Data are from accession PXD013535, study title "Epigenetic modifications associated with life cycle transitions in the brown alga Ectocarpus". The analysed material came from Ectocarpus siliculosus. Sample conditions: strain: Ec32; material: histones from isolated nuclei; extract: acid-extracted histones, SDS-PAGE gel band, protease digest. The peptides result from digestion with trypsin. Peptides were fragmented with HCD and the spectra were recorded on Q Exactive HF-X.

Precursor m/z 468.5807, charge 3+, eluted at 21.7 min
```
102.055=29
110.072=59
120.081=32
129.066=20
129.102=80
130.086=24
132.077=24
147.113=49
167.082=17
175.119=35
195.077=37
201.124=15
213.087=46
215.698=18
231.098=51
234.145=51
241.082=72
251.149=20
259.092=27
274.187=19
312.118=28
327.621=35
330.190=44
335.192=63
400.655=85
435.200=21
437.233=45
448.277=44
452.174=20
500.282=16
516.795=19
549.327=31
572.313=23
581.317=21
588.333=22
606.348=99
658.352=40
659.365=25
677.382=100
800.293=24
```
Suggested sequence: NQEVFKPREEK (probable)
Modifications: none | Elemental formula: C61H98N18O20 | Mass error: -0.1 ppm | Intensity explained: 21% | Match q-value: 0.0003 | Protein match: AAA+ ATPase domain-containing protein (Esi_0453_0018, D7G1N3) | Position in protein: 87-97 | Protein's organism: Ectocarpus siliculosus | Observed mass: 1402.720 Da | Order not shown by the fragments: N1-Q2, V4-K6, P7-E10
Fragment ions: immonium E 102.06; immonium F 120.08; y1-H2O 129.10; y1-NH3 130.09; y1 147.11; y8²⁺ 516.80; y9-H2O²⁺ 572.31; y9²⁺ 581.32; y5 658.35